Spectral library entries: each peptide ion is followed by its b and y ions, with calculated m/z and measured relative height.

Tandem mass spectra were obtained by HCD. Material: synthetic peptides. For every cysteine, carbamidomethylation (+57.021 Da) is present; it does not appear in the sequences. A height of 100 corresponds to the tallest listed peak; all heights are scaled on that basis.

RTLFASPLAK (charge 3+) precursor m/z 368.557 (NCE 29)
<676.378, 3> <b(6)>
<589.346, 48> <b(5)>
<586.356, 22> <y(6)>
<518.309, 67> <b(4)>
<515.319, 23> <y(5)>
<428.287, 59> <y(4)>
<371.240, 100> <b(3)>
<331.234, 21> <y(3)>
<258.156, 22> <b(2)>
<218.150, 46> <y(2)>
<214.647, 22> <y(4)(2+)>
<147.113, 17> <y(1)>

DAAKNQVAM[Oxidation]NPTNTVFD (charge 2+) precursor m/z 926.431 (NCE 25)
<1571.748, 7> <b(15)>
<1472.680, 4> <b(14)>
<1371.632, 9> <b(13)>
<1257.589, 14> <b(12)>
<1224.557, 5> <y(11)>
<1125.488, 19> <y(10)>
<1059.489, 57> <b(10)>
<1054.451, 6> <y(9)>
<945.446, 31> <b(9)>
<907.416, 20> <y(8)>
<859.912, 12> <b(16)(2+)>
<798.410, 19> <b(8)>
<793.373, 40> <y(7)>
<786.378, 24> <b(15)(2+)>
<736.844, 100> <b(14)(2+)>
<727.373, 57> <b(7)>
<686.320, 7> <b(13)(2+)>
<629.298, 10> <b(12)(2+)>
<628.305, 22> <b(6)>
<595.272, 4> <y(5)>
<530.248, 2> <b(10)(2+)>
<500.246, 8> <b(5)>
<481.229, 8> <y(4)>
<386.203, 8> <b(4)>
<380.182, 8> <y(3)>
<281.113, 53> <y(2)>
<258.108, 4> <b(3)>
<187.071, 4> <b(2)>

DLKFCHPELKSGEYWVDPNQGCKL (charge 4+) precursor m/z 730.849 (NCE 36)
<1140.551, 6> <b(9)>
<1052.994, 4> <b(17)(2+)>
<1030.499, 12> <y(9)>
<947.462, 3> <y(16)(2+)>
<945.946, 6> <b(15)(2+)>
<931.430, 32> <y(8)>
<852.906, 18> <b(14)(2+)>
<816.403, 100> <y(7)>
<801.371, 45> <b(6)>
<771.375, 12> <b(13)(2+)>
<719.350, 23> <y(6)>
<706.853, 3> <b(12)(2+)>
<702.331, 8> <b(17)(3+)>
<678.342, 5> <b(11)(2+)>
<664.312, 11> <b(5)>
<634.826, 4> <b(10)(2+)>
<630.966, 6> <b(15)(3+)>
<605.308, 13> <y(5)>
<570.779, 3> <b(9)(2+)>
<568.940, 3> <b(14)(3+)>
<514.585, 3> <b(13)(3+)>
<514.237, 5> <b(8)(2+)>
<504.282, 6> <b(4)>
<477.249, 22> <y(4)>
<466.219, 4> <y(8)(2+)>
<420.228, 8> <y(3)>
<408.705, 28> <y(7)(2+)>
<401.189, 7> <b(6)(2+)>
<357.213, 5> <b(3)>
<260.197, 17> <y(2)>
<229.118, 7> <b(2)>
<132.102, 13> <y(1)>

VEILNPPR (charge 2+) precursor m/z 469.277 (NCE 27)
<838.478, 20> <y(7)>
<709.436, 100> <y(6)>
<666.382, 1> <b(6)>
<596.352, 68> <y(5)>
<569.329, 3> <b(5)>
<483.267, 64> <y(4)>
<455.286, 4> <b(4)>
<419.743, 1> <y(7)(2+)>
<369.224, 67> <y(3)>
<355.221, 5> <y(6)(2+)>
<342.202, 31> <b(3)>
<298.679, 2> <y(5)(2+)>
<272.172, 3> <y(2)>
<242.137, 1> <y(4)(2+)>
<229.118, 98> <b(2)>
<175.119, 4> <y(1)>